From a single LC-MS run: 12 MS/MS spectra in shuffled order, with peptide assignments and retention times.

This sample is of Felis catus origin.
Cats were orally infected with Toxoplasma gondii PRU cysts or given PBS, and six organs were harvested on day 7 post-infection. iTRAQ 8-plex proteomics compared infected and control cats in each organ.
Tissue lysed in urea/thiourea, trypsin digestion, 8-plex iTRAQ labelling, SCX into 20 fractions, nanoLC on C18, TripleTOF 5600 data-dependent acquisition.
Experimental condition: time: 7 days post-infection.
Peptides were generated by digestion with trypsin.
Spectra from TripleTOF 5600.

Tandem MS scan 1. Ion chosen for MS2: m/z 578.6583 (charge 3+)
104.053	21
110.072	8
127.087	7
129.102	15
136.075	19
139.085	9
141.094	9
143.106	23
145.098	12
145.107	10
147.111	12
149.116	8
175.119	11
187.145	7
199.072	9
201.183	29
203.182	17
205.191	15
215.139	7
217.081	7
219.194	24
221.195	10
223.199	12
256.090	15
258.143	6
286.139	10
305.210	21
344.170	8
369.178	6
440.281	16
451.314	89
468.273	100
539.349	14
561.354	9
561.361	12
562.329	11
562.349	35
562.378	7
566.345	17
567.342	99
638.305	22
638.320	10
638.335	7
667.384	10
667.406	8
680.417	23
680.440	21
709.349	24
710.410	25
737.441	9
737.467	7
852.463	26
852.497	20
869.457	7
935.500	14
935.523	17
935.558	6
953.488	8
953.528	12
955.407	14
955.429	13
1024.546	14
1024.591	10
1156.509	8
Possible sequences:
1. [iTRAQ8plex]-YVLGDTAMQK[iTRAQ8plex] (0.99)
Fragment annotation: 104.053 imm. M, 136.075 imm. Y, 199.072 DT-18 internal, 217.081 DT internal, 286.139 LGD internal, 305.210 intact tag, 440.281 a1, 451.314 y1, 468.273 b1, 539.349 a2, 561.361 y2-18, 562.349 y2-17, 567.342 b2, 680.440 b3, 710.410 y3, 737.441 b4, 852.463 b5, 935.523 b6-18, 953.528 b6, 1024.546 b7
Recorded at 27.8 min

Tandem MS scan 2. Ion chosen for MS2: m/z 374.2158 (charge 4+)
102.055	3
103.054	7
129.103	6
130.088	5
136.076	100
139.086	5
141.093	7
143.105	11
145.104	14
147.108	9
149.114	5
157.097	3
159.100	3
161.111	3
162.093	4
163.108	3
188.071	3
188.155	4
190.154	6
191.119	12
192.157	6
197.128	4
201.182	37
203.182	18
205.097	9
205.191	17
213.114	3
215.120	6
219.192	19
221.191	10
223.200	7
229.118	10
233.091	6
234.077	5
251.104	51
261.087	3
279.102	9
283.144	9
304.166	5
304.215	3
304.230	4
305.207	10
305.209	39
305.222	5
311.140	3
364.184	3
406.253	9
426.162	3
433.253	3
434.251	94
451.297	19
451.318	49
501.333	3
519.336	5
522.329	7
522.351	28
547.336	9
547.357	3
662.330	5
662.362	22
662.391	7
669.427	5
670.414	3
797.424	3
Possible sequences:
1. [iTRAQ8plex]-ELYDFAK[iTRAQ8plex] (0.98)
Fragment annotation: 102.055 imm. E, 136.076 imm. Y, 305.209 intact tag, 406.253 a1, 426.162 YDF internal, 434.251 b1, 451.318 y1, 519.336 a2, 522.351 y2, 547.336 b2, 669.427 y3
Recorded at 27.9 min

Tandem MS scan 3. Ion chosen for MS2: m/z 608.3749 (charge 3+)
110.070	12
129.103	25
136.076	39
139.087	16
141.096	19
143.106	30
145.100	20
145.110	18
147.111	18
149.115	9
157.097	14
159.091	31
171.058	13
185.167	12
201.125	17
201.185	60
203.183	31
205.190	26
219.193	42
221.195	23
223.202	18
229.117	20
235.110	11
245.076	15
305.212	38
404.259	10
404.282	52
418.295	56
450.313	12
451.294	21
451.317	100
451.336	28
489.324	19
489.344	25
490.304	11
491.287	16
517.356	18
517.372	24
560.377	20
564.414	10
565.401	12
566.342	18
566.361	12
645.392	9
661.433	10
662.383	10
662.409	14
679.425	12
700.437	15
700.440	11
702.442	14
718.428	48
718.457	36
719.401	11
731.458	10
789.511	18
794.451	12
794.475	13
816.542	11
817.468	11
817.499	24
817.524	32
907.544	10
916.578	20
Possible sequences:
1. [iTRAQ8plex]-IAATGVVLDLDK[iTRAQ8plex] (0.99)
Fragment annotation: 305.212 intact tag, 418.295 b1, 451.317 y1, 560.377 b3, 566.342 y2, 662.409 y3-17, 679.425 y3, 700.437 b5-18, 718.428 b5, 789.511 a6, 794.451 y4, 817.499 b6, 907.544 y5, 916.578 b7
Recorded at 39.9 min

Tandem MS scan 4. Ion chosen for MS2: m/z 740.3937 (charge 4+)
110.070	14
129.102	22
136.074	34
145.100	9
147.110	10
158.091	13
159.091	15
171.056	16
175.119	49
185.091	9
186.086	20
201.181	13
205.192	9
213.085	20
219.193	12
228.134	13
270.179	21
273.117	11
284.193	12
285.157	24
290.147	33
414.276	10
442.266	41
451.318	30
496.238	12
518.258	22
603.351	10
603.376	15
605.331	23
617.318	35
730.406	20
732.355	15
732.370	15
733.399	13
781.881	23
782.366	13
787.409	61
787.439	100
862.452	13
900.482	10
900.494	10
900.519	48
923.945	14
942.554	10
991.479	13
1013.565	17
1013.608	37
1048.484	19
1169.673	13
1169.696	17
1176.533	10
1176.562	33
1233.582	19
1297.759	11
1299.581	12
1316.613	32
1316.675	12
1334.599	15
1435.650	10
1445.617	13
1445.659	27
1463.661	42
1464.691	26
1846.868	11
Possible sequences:
1. [iTRAQ8plex]-HYQEEGQGTEVVQGVLLGLVVEDR (0.99)
Fragment annotation: 110.070 imm. H, 136.074 imm. Y, 158.091 y1-17, 175.119 y1, 186.086 GQ internal, 228.134 VQ internal, 273.117 y2-17, 285.157 VQG internal, 290.147 y2, 414.276 a1, 442.266 b1, 496.238 b5(2+), 518.258 y4, 605.331 b2, 617.318 y5, 730.406 y6, 733.399 b3, 781.881 b11(2+), 787.439 y7, 862.452 b4, 900.519 y8, 923.945 b14(2+), 991.479 b5, 1013.608 y9, 1048.484 b6, 1169.696 y11, 1176.562 b7, 1233.582 b8, 1297.759 y12, 1316.613 b9-18, 1445.659 b10-18, 1463.661 b10, 1846.868 b14
Recorded at 48.9 min

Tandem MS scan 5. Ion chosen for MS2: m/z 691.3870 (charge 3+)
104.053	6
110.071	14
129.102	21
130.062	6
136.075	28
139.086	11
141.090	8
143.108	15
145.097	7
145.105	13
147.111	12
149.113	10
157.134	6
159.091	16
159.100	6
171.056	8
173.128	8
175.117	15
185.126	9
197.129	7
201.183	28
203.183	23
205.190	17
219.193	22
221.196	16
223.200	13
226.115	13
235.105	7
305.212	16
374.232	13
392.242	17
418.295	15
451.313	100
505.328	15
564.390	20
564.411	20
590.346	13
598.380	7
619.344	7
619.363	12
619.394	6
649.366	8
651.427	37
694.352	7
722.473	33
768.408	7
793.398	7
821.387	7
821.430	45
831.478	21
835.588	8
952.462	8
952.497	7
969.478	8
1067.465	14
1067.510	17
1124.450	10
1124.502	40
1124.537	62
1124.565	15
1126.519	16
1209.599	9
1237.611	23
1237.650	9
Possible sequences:
1. [iTRAQ8plex]-SLNSDMDGILASLK[iTRAQ8plex] (0.99)
Fragment annotation: 104.053 imm. M, 305.212 intact tag, 392.242 b1, 451.313 y1, 505.328 b2, 564.411 y2, 619.363 b3, 651.427 y3, 722.473 y4, 821.430 b5, 952.462 b6, 1067.510 b7, 1124.502 b8, 1209.599 a9, 1237.611 b9
Recorded at 48.7 min

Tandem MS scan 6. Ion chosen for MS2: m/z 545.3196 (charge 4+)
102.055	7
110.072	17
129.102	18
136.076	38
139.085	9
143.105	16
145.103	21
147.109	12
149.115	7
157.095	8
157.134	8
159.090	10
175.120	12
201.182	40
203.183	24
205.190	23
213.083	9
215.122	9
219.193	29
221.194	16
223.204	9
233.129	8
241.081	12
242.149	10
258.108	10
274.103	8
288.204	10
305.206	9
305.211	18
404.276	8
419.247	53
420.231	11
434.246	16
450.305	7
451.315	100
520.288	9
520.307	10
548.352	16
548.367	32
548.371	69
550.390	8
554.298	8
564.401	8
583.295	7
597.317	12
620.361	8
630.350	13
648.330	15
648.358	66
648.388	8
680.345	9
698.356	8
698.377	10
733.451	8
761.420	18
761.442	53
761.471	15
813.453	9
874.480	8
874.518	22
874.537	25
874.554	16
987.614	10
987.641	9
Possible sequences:
1. [iTRAQ8plex]-NTQIIIQEESGIPK[iTRAQ8plex] (0.99)
Fragment annotation: 102.055 imm. E, 274.103 ESG internal, 305.211 intact tag, 419.247 b1, 451.315 y1, 520.307 b2, 548.371 y2, 620.361 a3, 630.350 b3-18, 648.358 b3, 733.451 a4, 761.442 b4, 874.537 b5, 987.614 b6
Recorded at 31.2 min

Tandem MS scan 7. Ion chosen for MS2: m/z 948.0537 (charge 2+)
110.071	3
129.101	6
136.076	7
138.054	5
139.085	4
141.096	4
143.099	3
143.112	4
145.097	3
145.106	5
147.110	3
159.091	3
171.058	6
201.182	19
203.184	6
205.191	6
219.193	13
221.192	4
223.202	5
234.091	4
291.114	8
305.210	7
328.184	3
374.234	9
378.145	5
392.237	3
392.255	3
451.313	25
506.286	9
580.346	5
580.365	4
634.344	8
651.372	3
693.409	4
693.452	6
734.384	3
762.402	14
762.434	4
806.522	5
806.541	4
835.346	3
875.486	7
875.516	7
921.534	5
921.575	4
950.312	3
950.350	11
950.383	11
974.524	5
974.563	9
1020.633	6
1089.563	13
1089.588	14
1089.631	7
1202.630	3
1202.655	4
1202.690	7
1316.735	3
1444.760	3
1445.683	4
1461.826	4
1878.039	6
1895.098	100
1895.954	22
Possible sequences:
1. [iTRAQ8plex]-SNQQLVDIIEK[iTRAQ8plex] (0.99)
Fragment annotation: 305.210 intact tag, 328.184 LVD internal, 392.237 b1, 451.313 y1, 506.286 b2, 580.365 y2, 634.344 b3, 693.452 y3, 762.402 b4, 806.522 y4, 875.486 b5, 974.563 b6, 1020.633 y6, 1089.588 b7, 1202.655 b8, 1895.098 parent
Recorded at 34.0 min

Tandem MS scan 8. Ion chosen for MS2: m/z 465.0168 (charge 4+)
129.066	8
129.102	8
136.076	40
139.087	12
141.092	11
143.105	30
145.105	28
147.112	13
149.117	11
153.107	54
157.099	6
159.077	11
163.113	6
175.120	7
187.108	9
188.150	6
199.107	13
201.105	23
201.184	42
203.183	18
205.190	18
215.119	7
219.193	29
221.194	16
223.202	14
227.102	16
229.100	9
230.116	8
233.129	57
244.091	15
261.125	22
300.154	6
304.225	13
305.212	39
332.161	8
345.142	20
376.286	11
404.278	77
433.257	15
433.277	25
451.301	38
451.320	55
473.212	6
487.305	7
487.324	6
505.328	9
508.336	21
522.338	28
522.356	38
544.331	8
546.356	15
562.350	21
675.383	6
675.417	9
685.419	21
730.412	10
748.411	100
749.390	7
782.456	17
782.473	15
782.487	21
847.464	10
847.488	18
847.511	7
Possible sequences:
1. [iTRAQ8plex]-VTGADVPMPYAK[iTRAQ8plex] (0.90)
Fragment annotation: 136.076 imm. Y, 244.091 GAD internal, 305.212 intact tag, 332.161 PYA internal, 345.142 TGAD internal, 376.286 a1, 404.278 b1, 451.320 y1, 487.324 b2-18, 505.328 b2, 522.356 y2, 544.331 b3-18, 562.350 b3, 685.419 y3, 730.412 b5-18, 748.411 b5, 782.473 y4, 847.488 b6
Recorded at 29.2 min

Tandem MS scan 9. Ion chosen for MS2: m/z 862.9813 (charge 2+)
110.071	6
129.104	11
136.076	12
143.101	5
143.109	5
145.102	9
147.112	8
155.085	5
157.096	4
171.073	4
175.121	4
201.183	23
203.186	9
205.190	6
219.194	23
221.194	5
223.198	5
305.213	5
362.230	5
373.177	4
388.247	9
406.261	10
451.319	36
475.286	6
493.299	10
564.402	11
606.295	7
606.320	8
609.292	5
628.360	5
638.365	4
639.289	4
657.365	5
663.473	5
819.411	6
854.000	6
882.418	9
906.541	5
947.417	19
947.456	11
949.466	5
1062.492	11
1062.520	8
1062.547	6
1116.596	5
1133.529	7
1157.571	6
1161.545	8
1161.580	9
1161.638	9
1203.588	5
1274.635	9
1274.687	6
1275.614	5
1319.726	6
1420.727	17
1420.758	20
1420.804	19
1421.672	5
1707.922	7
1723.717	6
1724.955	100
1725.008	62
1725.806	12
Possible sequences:
1. [iTRAQ8plex]-TSYYENVIK[iTRAQ8plex] (0.99)
Fragment annotation: 136.076 imm. Y, 305.213 intact tag, 406.261 b1, 451.319 y1, 475.286 b2-18, 493.299 b2, 564.402 y2, 628.360 a3, 663.473 y3, 819.411 b4, 906.541 y5, 1062.492 b6, 1161.580 b7, 1274.635 b8, 1319.726 y8
Recorded at 28.0 min

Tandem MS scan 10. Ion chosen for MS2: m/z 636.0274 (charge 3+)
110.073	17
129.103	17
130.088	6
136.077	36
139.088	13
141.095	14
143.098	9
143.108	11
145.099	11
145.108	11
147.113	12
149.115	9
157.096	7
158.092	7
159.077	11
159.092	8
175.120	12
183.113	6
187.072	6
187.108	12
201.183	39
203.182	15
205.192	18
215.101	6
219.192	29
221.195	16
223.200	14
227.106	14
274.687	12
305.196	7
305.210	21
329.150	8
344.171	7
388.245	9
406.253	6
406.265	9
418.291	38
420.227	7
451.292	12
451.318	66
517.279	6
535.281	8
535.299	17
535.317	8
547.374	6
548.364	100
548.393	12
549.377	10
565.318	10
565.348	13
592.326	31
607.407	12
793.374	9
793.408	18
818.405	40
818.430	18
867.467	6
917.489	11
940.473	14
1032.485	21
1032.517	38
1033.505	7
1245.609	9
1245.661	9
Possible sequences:
1. [iTRAQ8plex]-TEGPEVDVNLPK[iTRAQ8plex] (0.99)
Fragment annotation: 274.687 y2(2+), 305.210 intact tag, 406.265 b1, 451.318 y1, 535.299 b2, 548.364 y2, 592.326 b3, 818.430 b5, 917.489 b6, 1032.517 b7, 1245.609 b9
Recorded at 28.1 min

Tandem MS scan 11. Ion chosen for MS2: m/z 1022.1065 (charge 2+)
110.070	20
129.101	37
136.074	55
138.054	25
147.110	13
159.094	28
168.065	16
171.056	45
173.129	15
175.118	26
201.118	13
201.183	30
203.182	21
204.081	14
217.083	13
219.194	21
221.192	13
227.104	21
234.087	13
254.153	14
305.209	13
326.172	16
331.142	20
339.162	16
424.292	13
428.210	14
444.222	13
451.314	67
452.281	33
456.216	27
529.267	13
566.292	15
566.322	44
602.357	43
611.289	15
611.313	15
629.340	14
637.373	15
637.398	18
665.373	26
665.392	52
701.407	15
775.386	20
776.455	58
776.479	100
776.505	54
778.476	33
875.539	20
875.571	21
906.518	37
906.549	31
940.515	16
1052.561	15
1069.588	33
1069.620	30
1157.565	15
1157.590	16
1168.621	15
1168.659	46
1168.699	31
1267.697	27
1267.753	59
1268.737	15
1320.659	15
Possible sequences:
1. [iTRAQ8plex]-FNVLQYVVPEVK[iTRAQ8plex] (0.99)
Fragment annotation: 136.074 imm. Y, 305.209 intact tag, 326.172 VPE internal, 424.292 a1, 451.314 y1, 452.281 b1, 566.322 b2, 637.398 a3, 665.392 b3, 776.479 y4, 778.476 b4, 875.539 y5, 906.549 b5, 1052.561 b6-17, 1069.588 b6, 1168.659 b7, 1267.753 b8
Recorded at 50.1 min

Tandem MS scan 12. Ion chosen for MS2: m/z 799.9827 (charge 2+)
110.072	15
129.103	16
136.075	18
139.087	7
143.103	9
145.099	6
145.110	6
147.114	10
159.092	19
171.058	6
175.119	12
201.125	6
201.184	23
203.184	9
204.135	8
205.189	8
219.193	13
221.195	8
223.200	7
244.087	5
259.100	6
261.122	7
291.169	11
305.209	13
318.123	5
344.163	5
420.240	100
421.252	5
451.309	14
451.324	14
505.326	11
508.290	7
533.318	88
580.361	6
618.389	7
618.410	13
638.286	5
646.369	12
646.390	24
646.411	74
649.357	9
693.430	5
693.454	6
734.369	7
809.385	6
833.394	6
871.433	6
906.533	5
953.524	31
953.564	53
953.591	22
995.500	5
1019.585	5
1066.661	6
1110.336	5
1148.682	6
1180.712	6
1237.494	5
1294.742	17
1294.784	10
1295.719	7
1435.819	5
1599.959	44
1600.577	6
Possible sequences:
1. [iTRAQ8plex]-DLIPYLEK[iTRAQ8plex] (0.99)
Fragment annotation: 136.075 imm. Y, 420.240 b1, 451.324 y1, 505.326 a2, 533.318 b2, 580.361 y2, 618.410 a3, 646.411 b3, 693.454 y3, 906.533 b5, 953.564 y5, 1066.661 y6
Recorded at 37.7 min